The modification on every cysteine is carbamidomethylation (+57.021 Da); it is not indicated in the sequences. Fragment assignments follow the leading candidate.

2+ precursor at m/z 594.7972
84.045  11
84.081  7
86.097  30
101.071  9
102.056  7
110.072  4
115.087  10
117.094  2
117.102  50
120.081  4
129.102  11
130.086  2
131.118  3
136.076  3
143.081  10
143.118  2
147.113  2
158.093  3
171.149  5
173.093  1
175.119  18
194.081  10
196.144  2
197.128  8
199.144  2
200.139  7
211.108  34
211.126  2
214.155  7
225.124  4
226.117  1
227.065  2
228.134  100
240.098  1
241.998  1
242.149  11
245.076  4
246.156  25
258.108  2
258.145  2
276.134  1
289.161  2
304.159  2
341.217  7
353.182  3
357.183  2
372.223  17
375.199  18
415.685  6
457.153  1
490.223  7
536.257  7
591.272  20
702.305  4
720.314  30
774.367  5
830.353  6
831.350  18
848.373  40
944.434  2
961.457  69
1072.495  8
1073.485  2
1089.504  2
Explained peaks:
imm E-H2O	84.045
imm L/I	86.097
imm Q	101.071
imm E	102.056
y1-NH3	158.093
y1	175.119
a2	200.139
b2-NH3	211.108
QI-CO internal	214.155
DE-H2O internal	227.065
b2	228.134
QE-H2O internal	240.098
QI internal	242.149
DE internal	245.076
y2	246.156
QE internal	258.108
b3	341.217
y3	375.199
y7-H2O^2+	415.685
y4	490.223
y9-H2O^2+	536.257
y5	591.272
y6-H2O	702.305
y6	720.314
y7-NH3	831.350
y7	848.373
y8-NH3	944.434
y8	961.457
y9-NH3	1072.495
Candidate: VQIQETDEAR (confidence 99%)
Modifications: none
Calculated monoisotopic mass: 1187.5782 Da
Error: +1.4 ppm
Explained intensity: 73%
Residues whose order the peaks leave open: V1-Q2

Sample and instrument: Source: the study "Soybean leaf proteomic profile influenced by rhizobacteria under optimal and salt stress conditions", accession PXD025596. Sample species: Glycine max. Leaf protein extracted with a plant total protein kit after methanol/acetone washes, tryptic digestion, shotgun LC-MS/MS on Orbitrap, Mascot search against soybean RefSeq. enzyme=trypsin. Tandem mass spectra were obtained on Q Exactive HF.